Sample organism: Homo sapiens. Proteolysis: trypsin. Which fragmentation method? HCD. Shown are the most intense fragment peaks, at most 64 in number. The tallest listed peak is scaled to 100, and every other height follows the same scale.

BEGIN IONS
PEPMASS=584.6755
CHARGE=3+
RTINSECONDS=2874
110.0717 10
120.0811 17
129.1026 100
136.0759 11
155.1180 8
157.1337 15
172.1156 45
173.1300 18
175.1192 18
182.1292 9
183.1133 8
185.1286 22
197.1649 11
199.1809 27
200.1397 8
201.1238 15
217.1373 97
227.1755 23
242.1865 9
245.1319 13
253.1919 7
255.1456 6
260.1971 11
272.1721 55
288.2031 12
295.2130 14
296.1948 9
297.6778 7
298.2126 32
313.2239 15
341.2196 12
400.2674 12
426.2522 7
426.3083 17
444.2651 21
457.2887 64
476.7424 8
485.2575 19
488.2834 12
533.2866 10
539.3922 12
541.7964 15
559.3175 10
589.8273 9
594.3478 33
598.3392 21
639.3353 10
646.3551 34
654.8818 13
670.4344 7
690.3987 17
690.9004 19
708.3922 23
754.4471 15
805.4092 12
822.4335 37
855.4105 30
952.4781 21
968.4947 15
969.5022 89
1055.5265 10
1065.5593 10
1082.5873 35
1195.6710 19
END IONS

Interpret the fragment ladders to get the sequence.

The precursor has m/z 584.6755 and charge 3+, which gives a neutral mass of 1751.005 Da.

Start at 19.018 (water plus a proton) and follow the y series from the C-terminus:
y1 175.1192: +156.1014 = R
y2 272.1721: +97.0529 = P
y3 400.2674: +128.0953 = K
y4 457.2887: +57.0213 = G
y5 594.3478: +137.0591 = H
y6 708.3922: +114.0444 = N
y7 822.4335: +114.0413 = N
y8 969.5022: +147.0687 = F
y9 1082.5873: +113.0851 = L/I
y10 1195.6710: +113.0837 = L/I
What remains between the final y ion and the whole peptide (MH+)? 556.34 = residues not identified by this step

Stepping through the b ions from the N-terminus, beginning from a proton (1.007):
b2 245.1319: +244.1246 = a gap that may be F + P, or L/I + M (this step gives no order)
b4 444.2651: +199.1332 = a gap that may be A + K (this step gives no order)
b6 670.4344: +226.1693 = a gap consistent with L/I + L/I

From b 444.2651, y 1195.6710 and the neutral mass: 113.08 = L/I

That gives (244.1246 Da)(199.1332 Da)LLLFNNHGKPR; these steps do not settle the rest. L stands for leucine or isoleucine, which have the same mass.

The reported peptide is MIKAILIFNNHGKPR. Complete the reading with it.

The gap of 244.1246 is MI, calculated 244.125.
The gap of 199.1332 is KA, calculated 199.132.
Peptide mass: 1751.003 Da (calculated).

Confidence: firm
Peak identities:
175.1192,y1
272.1721,y2
400.2674,y3
457.2887,y4
594.3478,y5
297.6778,y5++
708.3922,y6
822.4335,y7
969.5022,y8
485.2575,y8++
1082.5873,y9
541.7964,y9++
1195.6710,y10
598.3392,y10++
654.8818,y11++
690.3987,y12++
754.4471,y13++
245.1319,b2
444.2651,b4
670.4344,b6
255.1456,y2-NH3
805.4092,y7-NH3
952.4781,y8-NH3
476.7424,y8-NH3++
1065.5593,y9-NH3
533.2866,y9-NH3++
589.8273,y10-NH3++
426.2522,b4-H2O
217.1373,a2
157.1337,AI-CO internal
185.1286,AI internal
199.1809,IL-CO internal
200.1397,KA internal
227.1755,IL internal
242.1865,IK internal
298.2126,AIL internal
313.2239,IKA internal
426.3083,IKAI internal
110.0717,Imm-H
120.0811,Imm-F
690.9004,y12++ 13C